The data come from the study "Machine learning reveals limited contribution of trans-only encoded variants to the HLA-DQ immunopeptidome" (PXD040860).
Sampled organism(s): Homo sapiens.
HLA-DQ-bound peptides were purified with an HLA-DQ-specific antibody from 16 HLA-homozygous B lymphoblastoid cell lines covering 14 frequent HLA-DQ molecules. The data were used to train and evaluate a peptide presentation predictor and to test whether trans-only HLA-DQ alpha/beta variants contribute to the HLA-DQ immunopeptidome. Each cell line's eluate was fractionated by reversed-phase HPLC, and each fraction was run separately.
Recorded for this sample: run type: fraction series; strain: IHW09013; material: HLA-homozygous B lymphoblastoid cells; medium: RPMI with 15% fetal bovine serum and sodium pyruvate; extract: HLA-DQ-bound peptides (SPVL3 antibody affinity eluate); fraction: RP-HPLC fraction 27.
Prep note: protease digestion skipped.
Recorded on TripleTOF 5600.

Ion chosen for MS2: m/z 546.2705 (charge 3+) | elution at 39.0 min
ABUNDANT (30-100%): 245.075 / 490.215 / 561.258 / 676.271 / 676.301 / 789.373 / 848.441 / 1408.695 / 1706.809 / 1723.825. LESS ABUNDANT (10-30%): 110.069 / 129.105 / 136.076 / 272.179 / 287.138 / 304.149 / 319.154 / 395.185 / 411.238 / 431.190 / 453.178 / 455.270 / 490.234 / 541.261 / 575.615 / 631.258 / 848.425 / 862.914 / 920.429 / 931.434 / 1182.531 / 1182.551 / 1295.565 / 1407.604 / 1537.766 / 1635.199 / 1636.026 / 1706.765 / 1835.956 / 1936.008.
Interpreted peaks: y4 (490.234) | y5 (561.258) | y6 (676.301) | y7 (789.373) | y7^2 (395.185) | y8 (920.429) | y10 (1182.551) | b5 (455.270) | b8 (848.441) | y2-17 (287.138) | a2 (129.105) | imm. Y (136.076)
Call: GVNAIVYMIDAADRE
How sure: very likely, 90%
Modifications: none | Formula: C70H113N19O24S | Theoretical neutral mass: 1635.7927 Da | Precursor mass error: -1.8 ppm | Backbone bonds with an ion: 6 of 14 | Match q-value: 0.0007 | Protein match: ADP-ribosylation factor-like protein 8B (ARL8B, Q9NVJ2) | Protein positions: 88-102 | Protein's organism: Homo sapiens